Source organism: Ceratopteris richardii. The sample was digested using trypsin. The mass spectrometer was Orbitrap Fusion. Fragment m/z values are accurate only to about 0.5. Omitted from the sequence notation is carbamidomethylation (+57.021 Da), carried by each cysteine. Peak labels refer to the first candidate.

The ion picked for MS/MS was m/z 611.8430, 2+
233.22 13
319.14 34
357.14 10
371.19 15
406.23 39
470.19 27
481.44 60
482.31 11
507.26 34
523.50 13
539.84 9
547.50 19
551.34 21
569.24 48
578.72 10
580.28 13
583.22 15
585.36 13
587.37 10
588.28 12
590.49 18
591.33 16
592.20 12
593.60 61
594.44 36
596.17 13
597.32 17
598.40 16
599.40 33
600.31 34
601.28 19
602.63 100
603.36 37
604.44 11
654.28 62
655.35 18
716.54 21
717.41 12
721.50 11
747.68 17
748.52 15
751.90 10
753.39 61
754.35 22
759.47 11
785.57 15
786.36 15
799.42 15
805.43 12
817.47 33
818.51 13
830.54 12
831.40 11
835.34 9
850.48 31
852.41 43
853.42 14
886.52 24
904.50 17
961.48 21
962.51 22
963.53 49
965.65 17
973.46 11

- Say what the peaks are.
  319.14 is y3, 371.19 is b4, 406.23 is y4, 470.19 is b5, 507.26 is y5, 551.34 is b6-H2O, 569.24 is b6, 602.63 is precursor-H2O^2+, 654.28 is y6, 655.35 is y6 iso1, 716.54 is b7, 717.41 is b7 iso1, 753.39 is y7, 754.35 is y7 iso1, 799.42 is b8-H2O, 817.47 is b8, 818.51 is b8 iso1, 852.41 is y8, 853.42 is y8 iso1, 886.52 is b9-H2O, 904.50 is b9, 965.65 is y9, 973.46 is b10-H2O

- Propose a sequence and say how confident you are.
  ASVIVVFTSSGR
Probability correct: 99%

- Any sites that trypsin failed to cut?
  No.

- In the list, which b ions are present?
  b4, b5, b6, b7, b8 and b9.

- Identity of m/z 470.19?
  For m/z 470.19, the assignment is b5: the first 5 residues (ASVIV), charge 1+.